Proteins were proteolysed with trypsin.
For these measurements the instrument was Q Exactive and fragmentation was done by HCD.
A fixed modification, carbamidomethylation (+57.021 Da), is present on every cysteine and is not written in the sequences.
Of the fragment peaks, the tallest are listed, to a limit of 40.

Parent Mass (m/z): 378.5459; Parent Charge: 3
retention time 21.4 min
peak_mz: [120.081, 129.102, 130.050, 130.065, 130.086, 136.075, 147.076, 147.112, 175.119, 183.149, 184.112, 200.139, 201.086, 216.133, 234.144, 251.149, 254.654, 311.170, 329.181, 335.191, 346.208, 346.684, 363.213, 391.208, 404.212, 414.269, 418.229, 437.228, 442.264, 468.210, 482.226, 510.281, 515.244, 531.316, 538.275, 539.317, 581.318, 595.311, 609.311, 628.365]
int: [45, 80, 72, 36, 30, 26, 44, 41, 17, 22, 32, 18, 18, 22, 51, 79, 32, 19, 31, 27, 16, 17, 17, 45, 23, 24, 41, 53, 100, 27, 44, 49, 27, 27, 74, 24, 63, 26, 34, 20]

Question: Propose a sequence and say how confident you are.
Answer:
  KAEIPLM[Oxidation]TSK, probability 0.99

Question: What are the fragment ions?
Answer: 442.26 is b4+, 129.10 is y1-H2O+, 234.14 is y2+, 482.23 is y4+, 418.23 is y4-CH4SO+, 147.11 is y1+, 329.18 is b3+, 130.09 is y1-NH3+, 335.19 is y3+, 595.31 is y5+, 539.32 is b5+, 414.27 is a4+, 216.13 is y2-H2O+, 628.37 is y6-CH4SO+, 311.17 is b3-H2O+, 200.14 is b2+, 346.68 is y6++

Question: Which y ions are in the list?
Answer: y1, y2, y3, y4, y5 and y6.